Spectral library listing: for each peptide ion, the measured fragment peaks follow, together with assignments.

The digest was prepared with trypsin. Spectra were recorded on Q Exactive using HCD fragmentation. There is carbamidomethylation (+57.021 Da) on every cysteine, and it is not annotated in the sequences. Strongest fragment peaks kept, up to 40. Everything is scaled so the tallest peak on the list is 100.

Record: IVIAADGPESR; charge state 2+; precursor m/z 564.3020
84.0448	3	E-H2O immonium
84.0812	3	?
86.0968	100	L/I immonium
87.0557	2	?
101.0712	3	?
102.0552	2	E immonium
110.0714	4	?
115.0867	2	?
129.1022	4	?
130.0862	2	?
136.0755	5	?
143.1177	2	?
147.1125	5	?
157.1333	24	internal IA-CO
175.1186	3	y(1)
185.1282	19	internal IA
185.1646	22	a(2)
187.1074	7	?
213.1594	21	b(2)
215.1024	2	?
226.1182	10	?
260.1963	3	?
262.1505	4	y(2)
284.1716	2	?
284.1965	2	internal VIA
300.1548	10	?
326.2432	2	b(3)
339.2021	4	?
371.2281	3	?
485.3074	26	?
545.2671	15	y(5)
600.3335	4	?
660.2935	4	y(6)
729.3765	5	?
731.3303	8	y(7)
802.3672	11	y(8)
828.4449	4	?
915.4506	10	y(9)
943.4714	10	?
1014.5103	7	y(10)
Chance of being right: 0.90

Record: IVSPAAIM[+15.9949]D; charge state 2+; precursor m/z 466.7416
70.0656	7	P immonium
72.0813	16	V immonium
84.0812	5	?
86.0968	100	L/I immonium
88.0397	3	D immonium
120.0808	5	?
123.1168	4	?
129.1022	5	?
134.0446	6	y(1)
136.0756	5	?
147.1126	3	?
157.0970	2	internal SP-CO
169.0968	6	internal PA
180.1015	4	?
185.0917	3	internal SP
185.1646	48	a(2)
187.1076	2	internal VS
187.1439	5	?
189.0504	4	?
199.1801	3	?
202.1069	5	?
213.1593	19	b(2)
215.1386	3	?
217.0815	14	y(2)-CH4SO
240.1337	11	internal PAA
249.1590	3	?
253.1176	2	?
256.1287	9	internal SPA
261.1260	3	internal IM[+15.9949]
263.0690	2	y(2)-H2O
281.0796	21	y(2)
285.1496	3	?
300.1908	3	b(3)
325.2228	5	?
327.1655	16	internal SPAA
353.2175	6	internal PAAI
394.1634	4	y(3)
412.2544	3	?
440.2498	8	?
539.3178	5	b(6)
Chance of being right: 0.99

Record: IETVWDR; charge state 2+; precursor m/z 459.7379
69.0704	4	?
70.0657	6	?
72.0813	12	V immonium
74.0605	2	T immonium
79.0216	2	?
84.0448	3	E-H2O immonium
84.0813	4	?
86.0968	100	L/I immonium
102.0552	5	E immonium
104.0531	2	?
110.0715	5	?
120.0809	4	?
129.1022	6	?
130.0862	4	?
136.0756	6	?
143.1177	4	?
147.1127	3	?
158.0921	2	y(1)-NH3
159.0913	4	W immonium
167.0553	2	?
172.0716	2	?
173.1283	11	internal TV-CO
175.1188	17	y(1)
187.1440	2	?
201.1231	3	internal TV
215.1387	27	a(2)
225.0426	2	?
243.1336	12	b(2)
246.1812	2	?
276.1662	2	?
290.1457	2	y(2)
326.1704	2	b(3)-H2O
412.2733	2	?
442.1712	2	?
476.2245	10	y(3)
575.2928	4	y(4)
635.3121	2	?
676.3401	22	y(5)
787.3776	3	y(6)-H2O
805.3822	7	y(6)
Chance of being right: 0.99

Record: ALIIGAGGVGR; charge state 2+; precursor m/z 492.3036
69.0705	2	?
70.0657	3	?
72.0814	5	V immonium
74.0605	2	?
76.2661	1	?
84.0812	2	?
86.0912	1	?
86.0968	100	L/I immonium
91.9258	1	?
102.0552	1	?
112.0870	2	R-NH3 immonium
120.0807	3	?
129.1022	2	?
136.0755	1	?
157.1334	27	a(2)
158.0924	2	y(1)-NH3
167.0813	1	?
171.1126	2	internal IG
175.1186	5	y(1)
185.1283	44	b(2)
199.1802	17	internal LI-CO
215.1135	2	y(2)-NH3
227.1751	5	internal LI
232.1403	2	y(2)
242.1495	3	internal IGA
243.1087	1	internal GAGG
253.1906	6	?
284.1972	1	internal IIG
298.2120	18	b(3)
313.1867	1	?
314.1813	3	y(3)-NH3
342.1766	2	?
355.2333	2	internal IIGA
388.2292	2	y(4)
445.2510	10	y(5)
516.2884	8	y(6)
556.2830	2	y(7)-NH3
573.3095	56	y(7)
686.3929	31	y(8)
799.4767	8	y(9)
Chance of being right: 0.99